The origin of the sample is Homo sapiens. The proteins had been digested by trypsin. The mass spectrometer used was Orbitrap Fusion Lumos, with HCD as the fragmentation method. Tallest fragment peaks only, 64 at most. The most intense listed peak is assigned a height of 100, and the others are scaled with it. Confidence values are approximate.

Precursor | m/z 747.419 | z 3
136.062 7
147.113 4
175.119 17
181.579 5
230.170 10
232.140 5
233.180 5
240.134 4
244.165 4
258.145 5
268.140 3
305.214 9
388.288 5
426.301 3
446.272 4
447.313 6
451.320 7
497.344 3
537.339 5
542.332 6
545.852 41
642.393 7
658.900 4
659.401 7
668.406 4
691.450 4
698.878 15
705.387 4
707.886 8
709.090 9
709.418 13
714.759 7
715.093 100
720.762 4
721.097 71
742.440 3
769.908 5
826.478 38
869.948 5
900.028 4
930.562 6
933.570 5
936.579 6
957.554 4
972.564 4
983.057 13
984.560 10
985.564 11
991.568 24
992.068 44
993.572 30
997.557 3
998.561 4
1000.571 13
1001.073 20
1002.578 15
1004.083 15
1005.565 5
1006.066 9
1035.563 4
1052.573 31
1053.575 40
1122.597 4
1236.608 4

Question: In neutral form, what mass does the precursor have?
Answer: Evaluating 3 × (m/z − 1.00728) gives 2239.235 Da.

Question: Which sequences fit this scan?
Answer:
  [TMTpro]-K[TMTpro]RQS[Phospho]PEPSPVTLGR - 99%

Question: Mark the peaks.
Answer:
  175.119 y1+
  232.140 y2+
  305.214 cleaved tag
  446.272 y4+
  447.313 b2++
  545.852 b4-H3PO4++
  642.393 y6+
  658.900 b6-H3PO4++
  698.878 b6-H2O++
  707.886 b6++
  714.759 parent-H3PO4+++
  826.478 y8+
  1052.573 y10+
  1053.575 y10+ 13C

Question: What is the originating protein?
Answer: Bromodomain adjacent to zinc finger domain protein 1A (BAZ1A, Q9NRL2), residues 1410 to 1423.

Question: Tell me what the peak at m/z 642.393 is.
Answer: m/z 642.393 = y6+; the last 6 residues (PVTLGR), charge 1+.